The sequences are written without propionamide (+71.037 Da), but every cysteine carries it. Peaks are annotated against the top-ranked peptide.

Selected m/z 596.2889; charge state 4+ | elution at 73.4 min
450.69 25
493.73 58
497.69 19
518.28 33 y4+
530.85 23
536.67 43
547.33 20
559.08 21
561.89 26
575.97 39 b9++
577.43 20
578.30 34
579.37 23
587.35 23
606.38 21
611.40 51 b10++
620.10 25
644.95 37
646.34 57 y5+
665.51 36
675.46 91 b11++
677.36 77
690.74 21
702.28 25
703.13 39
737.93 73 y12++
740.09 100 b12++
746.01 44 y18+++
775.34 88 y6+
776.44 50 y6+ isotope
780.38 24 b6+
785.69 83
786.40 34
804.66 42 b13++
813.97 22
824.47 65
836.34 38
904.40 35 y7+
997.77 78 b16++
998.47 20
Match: FFDEQIKELAQEEEQEIEK, probability 99%
Formula: C105H160N24O39
Theoretical neutral mass: 2381.1275 Da
Precursor error: -0.4 ppm
Bond coverage: 11 of 18
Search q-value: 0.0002

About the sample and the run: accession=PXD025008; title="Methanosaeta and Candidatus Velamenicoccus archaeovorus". The digesting enzyme was trypsin. Spectra were recorded on LTQ Orbitrap Velos using CID fragmentation. Fragments were measured at unit resolution, so match them within 0.5 m/z.